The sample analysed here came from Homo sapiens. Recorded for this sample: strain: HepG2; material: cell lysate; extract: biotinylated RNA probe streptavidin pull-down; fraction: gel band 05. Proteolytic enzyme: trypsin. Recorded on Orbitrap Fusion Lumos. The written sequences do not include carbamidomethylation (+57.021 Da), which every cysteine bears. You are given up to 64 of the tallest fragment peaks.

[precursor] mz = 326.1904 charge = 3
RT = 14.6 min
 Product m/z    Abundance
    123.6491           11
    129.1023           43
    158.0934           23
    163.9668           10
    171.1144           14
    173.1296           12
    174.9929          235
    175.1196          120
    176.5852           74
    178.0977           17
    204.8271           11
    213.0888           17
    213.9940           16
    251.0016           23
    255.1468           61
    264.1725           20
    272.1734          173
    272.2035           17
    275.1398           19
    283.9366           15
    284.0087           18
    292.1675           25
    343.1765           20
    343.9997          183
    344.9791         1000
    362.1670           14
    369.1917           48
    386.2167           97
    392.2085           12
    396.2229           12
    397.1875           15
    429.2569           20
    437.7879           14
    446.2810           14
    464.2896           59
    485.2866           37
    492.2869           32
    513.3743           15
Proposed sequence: KYSIVNPR 99%
Modified residues: none
Monoisotopic mass: 975.5502 Da
Precursor mass error: -0.8 ppm
Matched intensity: 28%
Bonds covered: 5 of 7
From protein: TATA box-binding protein-associated factor RNA polymerase I subunit A (TAF1A, Q15573)
Protein positions: 442-449
Order not shown by the fragments: K1-Y2, S3-I4
Fragment assignments:
  158.09 y_1-NH3
  175.12 y_1
  255.15 y_2-NH3
  264.17 a_2
  272.17 y_2
  275.14 b_2-NH3
  292.17 b_2
  369.19 y_3-NH3
  386.22 y_3
  464.29 a_4
  485.29 y_4
  492.29 b_4